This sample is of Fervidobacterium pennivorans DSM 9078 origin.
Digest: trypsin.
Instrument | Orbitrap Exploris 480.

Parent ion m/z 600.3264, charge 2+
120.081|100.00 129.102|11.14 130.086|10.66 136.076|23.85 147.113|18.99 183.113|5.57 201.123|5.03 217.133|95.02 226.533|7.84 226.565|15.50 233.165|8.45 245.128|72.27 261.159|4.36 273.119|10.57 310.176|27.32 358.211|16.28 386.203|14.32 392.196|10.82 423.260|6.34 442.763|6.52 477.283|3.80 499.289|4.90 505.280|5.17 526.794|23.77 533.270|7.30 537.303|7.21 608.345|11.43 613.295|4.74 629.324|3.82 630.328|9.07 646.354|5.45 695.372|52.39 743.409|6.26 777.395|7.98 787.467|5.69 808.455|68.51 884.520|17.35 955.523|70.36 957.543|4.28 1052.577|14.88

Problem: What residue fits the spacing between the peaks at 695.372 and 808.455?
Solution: The spacing of 113.083 matches leucine or isoleucine (L/I), whose residue mass is 113.084.

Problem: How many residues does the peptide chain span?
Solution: Number of residues: 10.

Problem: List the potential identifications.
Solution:
* FPFLSANIYK (confident)

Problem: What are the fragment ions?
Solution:
Imm-F 120.081
a2 217.133
b2 245.128
y8 955.523
y7 808.455
y6 695.372
y2 310.176
Imm-Y 136.076
y9^2 526.794
y1 147.113
internal PFL 358.211
y9 1052.577
internal LSAN 386.203
y5 608.345
y1-H2O 129.102
b3 392.196
y1-NH3 130.086
internal SAN 273.119
internal PFLSAN 630.328
internal FL-CO 233.165
b7 777.395
y4 537.303
y3 423.260
internal LS-H2O 183.113
b4 505.280
internal LS 201.123
internal FL 261.159
a4 477.283

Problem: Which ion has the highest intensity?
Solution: The annotation at m/z 120.081 is Imm-F, which stands for the immonium ion of phenylalanine.

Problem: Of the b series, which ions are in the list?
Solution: b2, b3, b4 and b7.